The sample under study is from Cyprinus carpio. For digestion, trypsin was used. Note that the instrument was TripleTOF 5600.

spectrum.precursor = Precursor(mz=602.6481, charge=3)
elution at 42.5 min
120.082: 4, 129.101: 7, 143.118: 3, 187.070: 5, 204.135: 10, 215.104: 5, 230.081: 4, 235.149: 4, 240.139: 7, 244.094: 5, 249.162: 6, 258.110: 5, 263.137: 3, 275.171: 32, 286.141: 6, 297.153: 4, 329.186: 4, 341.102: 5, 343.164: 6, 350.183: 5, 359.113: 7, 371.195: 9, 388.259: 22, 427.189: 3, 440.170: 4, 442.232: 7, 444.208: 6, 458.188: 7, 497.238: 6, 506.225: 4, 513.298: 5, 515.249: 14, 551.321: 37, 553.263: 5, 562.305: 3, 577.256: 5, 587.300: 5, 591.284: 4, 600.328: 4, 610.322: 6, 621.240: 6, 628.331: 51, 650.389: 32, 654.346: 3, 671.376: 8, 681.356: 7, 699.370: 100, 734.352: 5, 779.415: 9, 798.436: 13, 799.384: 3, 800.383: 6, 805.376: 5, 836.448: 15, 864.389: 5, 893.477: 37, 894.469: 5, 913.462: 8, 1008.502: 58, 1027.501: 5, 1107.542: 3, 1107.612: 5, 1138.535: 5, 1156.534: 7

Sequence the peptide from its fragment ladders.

Precursor record: m/z 602.6481 | charge 3+ | neutral mass 1804.922 Da.

For the y series, read from the C-terminus and start from water plus a proton (19.018):
y2 204.135: +185.117 = a gap consistent with G + K
y3 275.171: +71.036 = A
y4 388.259: +113.088 = L/I
y5 551.321: +163.062 = Y
y6 650.389: +99.068 = V
y7 779.415: +129.026 = E
y8 836.448: +57.033 = G
y9 893.477: +57.029 = G
y10 1008.502: +115.025 = D
Last y ion to MH+: 797.43 = an unassigned stretch

b ladder as read from the N-terminus, with a proton (1.007) as the base:
b 329.186: +328.179 = an unassigned stretch
b 444.208: +115.022 = D
b 515.249: +71.041 = A
b 628.331: +113.082 = L/I
b 699.370: +71.039 = A
b 798.436: +99.066 = V
b 913.462: +115.026 = D
b 1027.501: +114.039 = maybe N, or G + G
b 1156.534: +129.033 = E

Together the steps give (328.179 Da)DALAVDGGEVYLA(185.117 Da), with each open stretch written as its mass. L stands for leucine or isoleucine, which have the same mass.

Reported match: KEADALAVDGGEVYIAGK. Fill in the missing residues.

328.179: KEA, 328.175 by calculation
185.117: GK, 185.116 by calculation
Whole peptide: calculated 1804.921 Da, measured 1804.922.

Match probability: 0.99
Assigned peaks: 187.070 is internal AD | 204.135 is y2 | 215.104 is internal VD | 240.139 is b2-18 | 244.094 is internal GGE | 258.110 is internal ADA | 263.137 is internal VY | 275.171 is y3 | 286.141 is internal AVD | 329.186 is b3 | 343.164 is internal AVDG | 350.183 is b7^2+ | 371.195 is internal ADAL | 388.259 is y4 | 427.189 is b4-17 | 444.208 is b4 | 497.238 is b5-18 | 515.249 is b5 | 551.321 is y5 | 610.322 is b6-18 | 628.331 is b6 | 650.389 is y6 | 671.376 is a7 | 681.356 is b7-18 | 699.370 is b7 | 779.415 is y7 | 798.436 is b8 | 836.448 is y8 | 893.477 is y9 | 913.462 is b9 | 1008.502 is y10 | 1027.501 is b11 | 1138.535 is b12-18 | 1156.534 is b12